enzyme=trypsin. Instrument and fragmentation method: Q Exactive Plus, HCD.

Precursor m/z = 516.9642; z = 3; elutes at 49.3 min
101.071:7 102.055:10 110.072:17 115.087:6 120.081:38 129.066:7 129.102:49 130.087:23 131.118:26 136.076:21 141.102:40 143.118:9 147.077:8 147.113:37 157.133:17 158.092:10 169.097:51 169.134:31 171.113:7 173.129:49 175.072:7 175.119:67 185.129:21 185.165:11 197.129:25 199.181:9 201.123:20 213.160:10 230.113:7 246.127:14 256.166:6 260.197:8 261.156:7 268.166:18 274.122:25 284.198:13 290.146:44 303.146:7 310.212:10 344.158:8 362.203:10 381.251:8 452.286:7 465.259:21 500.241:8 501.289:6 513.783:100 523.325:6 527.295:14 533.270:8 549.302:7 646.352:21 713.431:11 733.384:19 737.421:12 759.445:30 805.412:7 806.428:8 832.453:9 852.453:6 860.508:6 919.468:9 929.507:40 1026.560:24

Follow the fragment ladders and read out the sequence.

Precursor neutral mass is 1547.871 Da (m/z 516.9642, charge state 3+).

Here is the y series, read from the C-terminus and starting from water plus a proton (19.018):
y1 175.119: +156.101 = R
y2 290.146: +115.027 = D
y4 533.270: +243.124 = a gap that could be D + K, or R + S
y6 733.384: +200.114 = a gap that could be L/I + S, or T + V
y7 832.453: +99.069 = V
y8 929.507: +97.054 = P
y9 1026.560: +97.053 = P
Taking the last y ion from MH+ leaves 522.32 = an unassigned stretch

Starting from a proton (1.007), the b series reads from the N-terminus:
b2 169.097: +168.090 = a gap that could be A + P
b3 268.166: +99.069 = V
b4 381.251: +113.085 = L/I
b5 452.286: +71.035 = A
b6 523.325: +71.039 = A

Together the steps give [gap 168.090]VLAAPPV[gap 200.114][gap 243.124]DR, with each open stretch written as its mass. Any L could be I.

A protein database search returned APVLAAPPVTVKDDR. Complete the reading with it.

Gap 168.090 -> AP (168.090)
Gap 200.114 -> TV (200.116)
Gap 243.124 -> KD (243.122)
Its calculated mass is 1547.867 Da, and the precursor gives 1547.871.

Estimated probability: 99%
Peaks accounted for: a2 at 141.10, internal-LA-28 at 157.13, y1-17 at 158.09, b2 at 169.10, internal-PV-28 at 169.13, internal-VT-28 at 173.13, y1 at 175.12, internal-LA at 185.13, internal-VL-28 at 185.17, internal-PV at 197.13, internal-VT at 201.12, internal-VL at 213.16, internal-LAA at 256.17, b3 at 268.17, internal-VLA at 284.20, y2 at 290.15, internal-PVL at 310.21, b4 at 381.25, b5 at 452.29, y8^2 at 465.26, y9^2 at 513.78, b6 at 523.33, y4 at 533.27, y10^2 at 549.30, y6 at 733.38, y7 at 832.45, y8 at 929.51, y9 at 1026.56